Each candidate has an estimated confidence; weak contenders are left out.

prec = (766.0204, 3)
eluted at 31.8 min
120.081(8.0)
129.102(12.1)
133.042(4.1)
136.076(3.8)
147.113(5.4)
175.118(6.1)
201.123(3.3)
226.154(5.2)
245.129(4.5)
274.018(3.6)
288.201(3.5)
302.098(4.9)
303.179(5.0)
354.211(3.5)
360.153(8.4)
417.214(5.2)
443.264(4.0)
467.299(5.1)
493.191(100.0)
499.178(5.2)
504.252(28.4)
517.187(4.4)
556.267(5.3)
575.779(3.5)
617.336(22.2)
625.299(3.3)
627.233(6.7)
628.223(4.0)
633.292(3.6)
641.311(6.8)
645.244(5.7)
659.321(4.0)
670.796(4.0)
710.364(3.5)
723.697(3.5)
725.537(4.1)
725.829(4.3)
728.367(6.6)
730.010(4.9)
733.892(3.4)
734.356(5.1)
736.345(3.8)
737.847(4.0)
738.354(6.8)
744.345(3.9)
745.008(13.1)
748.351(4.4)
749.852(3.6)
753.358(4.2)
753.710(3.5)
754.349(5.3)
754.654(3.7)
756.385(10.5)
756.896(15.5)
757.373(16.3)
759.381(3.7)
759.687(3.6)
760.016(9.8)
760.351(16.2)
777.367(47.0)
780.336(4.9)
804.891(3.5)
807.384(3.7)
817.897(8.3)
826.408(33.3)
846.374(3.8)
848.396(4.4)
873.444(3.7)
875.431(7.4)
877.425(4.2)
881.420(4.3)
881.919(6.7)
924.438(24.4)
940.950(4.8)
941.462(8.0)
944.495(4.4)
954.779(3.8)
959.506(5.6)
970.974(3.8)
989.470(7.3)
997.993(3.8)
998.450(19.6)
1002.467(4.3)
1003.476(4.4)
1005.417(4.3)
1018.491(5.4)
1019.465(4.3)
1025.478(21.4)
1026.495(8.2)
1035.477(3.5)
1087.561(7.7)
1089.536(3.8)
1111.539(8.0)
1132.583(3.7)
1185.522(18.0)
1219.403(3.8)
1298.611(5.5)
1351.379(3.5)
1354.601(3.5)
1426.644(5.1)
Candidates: {"DGENTQPKQIC[Carbamidomethyl]TFC[Carbamidomethyl]LSNQR": "very strong"}
Modified residues: carbamidomethylation on C11 and carbamidomethylation on C14
Elemental formula: C93H150N30O34S2
Theoretical neutral mass: 2295.0372 Da
Bonds covered: 15 of 18
Measured neutral mass: 2295.039 Da
Identified fragments: 120.081 is immonium F | 133.042 is immonium C(cam) | 175.118 is y1+ | 201.123 is internal-LS | 226.154 is internal-PK | 302.098 is b3+ | 303.179 is y2+ | 354.211 is internal-QPK | 417.214 is y3+ | 467.299 is internal-PKQI | 499.178 is b5-H2O+ | 504.252 is y4+ | 517.187 is b5+ | 556.267 is b10++ | 617.336 is y5+ | 627.233 is b6-H2O+ | 628.223 is b6-NH3+ | 645.244 is b6+ | 760.016 is precursor-H2O+++ | 760.351 is b13++ | 777.367 is y6+ | 817.897 is y13-NH3++ | 826.408 is y13++ | 881.420 is y14-H2O++ | 881.919 is y14-NH3++ | 924.438 is y7+ | 940.950 is y15++ | 989.470 is y16-NH3++ | 997.993 is y16++ | 998.450 is b9+ | 1025.478 is y8+ | 1111.539 is b10+ | 1185.522 is y9+ | 1298.611 is y10+ | 1354.601 is b12-H2O+ | 1426.644 is y11+

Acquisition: The data were collected using HCD fragmentation. These are synthetic peptides, not a digest.